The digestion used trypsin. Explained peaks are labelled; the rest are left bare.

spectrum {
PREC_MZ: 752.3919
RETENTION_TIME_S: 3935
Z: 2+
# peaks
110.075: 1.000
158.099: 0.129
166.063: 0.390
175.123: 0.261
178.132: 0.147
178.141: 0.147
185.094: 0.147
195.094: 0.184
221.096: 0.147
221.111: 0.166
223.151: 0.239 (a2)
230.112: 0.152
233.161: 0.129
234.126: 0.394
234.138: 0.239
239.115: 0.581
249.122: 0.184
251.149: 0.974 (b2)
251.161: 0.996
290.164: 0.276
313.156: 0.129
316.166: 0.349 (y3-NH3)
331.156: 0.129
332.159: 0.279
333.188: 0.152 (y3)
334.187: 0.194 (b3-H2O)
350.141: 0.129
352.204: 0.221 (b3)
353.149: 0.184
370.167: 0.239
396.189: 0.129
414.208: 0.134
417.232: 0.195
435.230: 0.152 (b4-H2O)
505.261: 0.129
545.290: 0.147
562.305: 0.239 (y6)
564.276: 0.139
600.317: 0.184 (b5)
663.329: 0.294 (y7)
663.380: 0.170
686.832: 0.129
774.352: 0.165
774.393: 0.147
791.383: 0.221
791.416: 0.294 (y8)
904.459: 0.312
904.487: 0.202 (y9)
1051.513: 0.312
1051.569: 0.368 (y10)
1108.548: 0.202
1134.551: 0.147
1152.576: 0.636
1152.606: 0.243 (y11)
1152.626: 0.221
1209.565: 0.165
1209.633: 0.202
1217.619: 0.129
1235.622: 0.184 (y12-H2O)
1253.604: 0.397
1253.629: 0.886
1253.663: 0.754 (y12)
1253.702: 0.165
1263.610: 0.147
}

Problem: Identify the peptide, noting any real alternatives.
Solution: IHTTFIQTGTATGR 99%

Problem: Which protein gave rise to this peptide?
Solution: DNA polymerase I (polA, P56105, Helicobacter pylori), residues 620 to 633.